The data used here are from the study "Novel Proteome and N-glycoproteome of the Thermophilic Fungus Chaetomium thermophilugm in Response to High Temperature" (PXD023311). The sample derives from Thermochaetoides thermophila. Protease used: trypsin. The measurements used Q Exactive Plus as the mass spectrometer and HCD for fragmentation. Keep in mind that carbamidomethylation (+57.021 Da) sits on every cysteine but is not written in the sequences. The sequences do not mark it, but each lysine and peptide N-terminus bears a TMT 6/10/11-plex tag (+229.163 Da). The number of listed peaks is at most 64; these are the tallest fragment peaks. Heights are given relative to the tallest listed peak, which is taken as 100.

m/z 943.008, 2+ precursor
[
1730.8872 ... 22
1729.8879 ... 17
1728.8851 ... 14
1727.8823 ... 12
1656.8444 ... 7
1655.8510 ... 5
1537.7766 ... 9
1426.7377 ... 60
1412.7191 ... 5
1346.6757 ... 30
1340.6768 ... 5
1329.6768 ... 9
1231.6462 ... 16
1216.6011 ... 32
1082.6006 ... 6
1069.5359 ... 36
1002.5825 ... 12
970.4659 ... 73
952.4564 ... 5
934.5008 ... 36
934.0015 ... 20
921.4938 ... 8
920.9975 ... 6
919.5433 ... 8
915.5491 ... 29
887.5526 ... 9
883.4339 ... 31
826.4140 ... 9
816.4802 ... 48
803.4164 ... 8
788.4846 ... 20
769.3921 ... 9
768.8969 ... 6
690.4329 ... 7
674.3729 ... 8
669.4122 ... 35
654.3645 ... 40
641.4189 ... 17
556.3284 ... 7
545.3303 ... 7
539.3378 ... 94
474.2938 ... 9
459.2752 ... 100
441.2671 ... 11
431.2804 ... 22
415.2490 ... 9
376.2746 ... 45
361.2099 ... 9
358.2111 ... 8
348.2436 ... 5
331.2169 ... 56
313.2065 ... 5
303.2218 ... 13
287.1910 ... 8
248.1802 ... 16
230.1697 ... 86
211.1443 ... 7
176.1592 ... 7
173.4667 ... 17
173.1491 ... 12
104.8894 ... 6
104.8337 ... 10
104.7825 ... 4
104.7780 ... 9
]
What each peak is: 211.1443 (int PL), 230.1697 (whole tag), 303.2218 (a1), 331.2169 (b1), 358.2111 (int PLF), 376.2746 (y1), 431.2804 (a2), 441.2671 (b2-18), 459.2752 (b2), 539.3378 (y2), 556.3284 (b3), 641.4189 (a4), 654.3645 (y3), 669.4122 (b4), 768.8969 (y12-18^2), 769.3921 (y4), 788.4846 (a5), 816.4802 (b5), 826.4140 (y5), 883.4339 (y6), 887.5526 (a6), 915.5491 (b6), 934.0015 (precursor-18^2), 934.5008 (precursor-17^2), 952.4564 (y7-18), 970.4659 (y7), 1002.5825 (b7), 1069.5359 (y8), 1216.6011 (y9), 1231.6462 (b10), 1329.6768 (y10), 1346.6757 (b11), 1426.7377 (y11), 1537.7766 (y12-17)
Possible sequences:
#1 TQPLFVSGGDDYK 0.99
Elemental formula: C80[13C]8H135N17[15N]2O26; Backbone bonds with an ion: 12 of 12; Organism: Chaetomium thermophilum; Order not shown by the fragments: none